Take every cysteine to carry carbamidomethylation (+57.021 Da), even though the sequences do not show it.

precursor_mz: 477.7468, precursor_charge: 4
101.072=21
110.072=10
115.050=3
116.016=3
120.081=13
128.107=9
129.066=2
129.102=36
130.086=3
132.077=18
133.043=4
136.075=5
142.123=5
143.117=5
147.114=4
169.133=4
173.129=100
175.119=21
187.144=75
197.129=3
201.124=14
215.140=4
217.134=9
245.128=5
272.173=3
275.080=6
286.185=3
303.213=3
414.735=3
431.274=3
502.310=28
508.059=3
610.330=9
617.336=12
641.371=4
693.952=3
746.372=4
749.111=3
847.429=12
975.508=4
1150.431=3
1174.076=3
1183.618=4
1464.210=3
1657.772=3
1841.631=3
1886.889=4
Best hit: TVTINCPFKTEN[+0.9840]AQKR (99%)
PTMs: deamidation on N12 | Chemical formula: C81H134N24O27S | Calculated monoisotopic mass: 1906.9571 Da | Error: +0.5 ppm | Share of listed intensity explained: 70% | Bonds covered: 10 of 15 | From protein: Polymeric immunoglobulin receptor (PIGR, P01833) | Location: 147-162 | Residues whose order the peaks leave open: T1-V2, T3-C6, P7-F8
Marked peaks: 101.072 = Q immonium, 120.081 = F immonium, 133.043 = C(cam) immonium, 173.129 = a2, 175.119 = y1, 187.144 = int TI-28, 197.129 = int TI-18, 201.124 = b2, 215.140 = int TI, 217.134 = int PF-28, 245.128 = int PF, 275.080 = int NC, 286.185 = y2-17, 303.213 = y2, 431.274 = y3, 502.310 = y4, 610.330 = y10^2, 617.336 = y5, 746.372 = y6, 847.429 = y7, 975.508 = y8

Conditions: The sample originates from Homo sapiens. Recorded for this sample: material: tumor-near breast tissue section; clinical group: breast adenocarcinoma; method: label-free LC-MS/MS, Q Exactive. The protease used was trypsin. Fragmentation type: HCD.